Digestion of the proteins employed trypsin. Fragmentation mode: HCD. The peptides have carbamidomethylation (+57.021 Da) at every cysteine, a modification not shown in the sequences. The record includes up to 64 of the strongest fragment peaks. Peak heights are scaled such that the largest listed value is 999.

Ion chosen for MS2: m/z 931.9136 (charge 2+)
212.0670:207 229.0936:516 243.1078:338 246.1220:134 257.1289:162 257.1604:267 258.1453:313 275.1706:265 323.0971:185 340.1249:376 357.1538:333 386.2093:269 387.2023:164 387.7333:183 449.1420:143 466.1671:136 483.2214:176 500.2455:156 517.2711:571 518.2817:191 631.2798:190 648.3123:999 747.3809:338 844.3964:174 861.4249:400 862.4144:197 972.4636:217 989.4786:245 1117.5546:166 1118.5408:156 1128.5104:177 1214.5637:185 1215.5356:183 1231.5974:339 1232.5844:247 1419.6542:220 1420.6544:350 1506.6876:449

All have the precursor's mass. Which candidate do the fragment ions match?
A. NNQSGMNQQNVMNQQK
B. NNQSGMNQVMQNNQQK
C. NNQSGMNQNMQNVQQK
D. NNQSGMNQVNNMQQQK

Option A, NNQSGMNQQNVMNQQK.

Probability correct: 0.99
Fragment matches: 212.0670 -> b2-NH3 | 229.0936 -> b2 | 243.1078 -> internal NQ | 257.1604 -> y2-H2O | 258.1453 -> y2-NH3 | 275.1706 -> y2 | 340.1249 -> b3-NH3 | 357.1538 -> b3 | 386.2093 -> y3-NH3 | 500.2455 -> y4-NH3 | 517.2711 -> y4 | 631.2798 -> y5-NH3 | 648.3123 -> y5 | 747.3809 -> y6 | 844.3964 -> y7-NH3 | 861.4249 -> y7 | 972.4636 -> y8-NH3 | 989.4786 -> y8 | 1117.5546 -> y9 | 1214.5637 -> y10-NH3 | 1215.5356 -> b11 | 1231.5974 -> y10 | 1419.6542 -> y12 | 1420.6544 -> y12 iso1 | 1506.6876 -> y13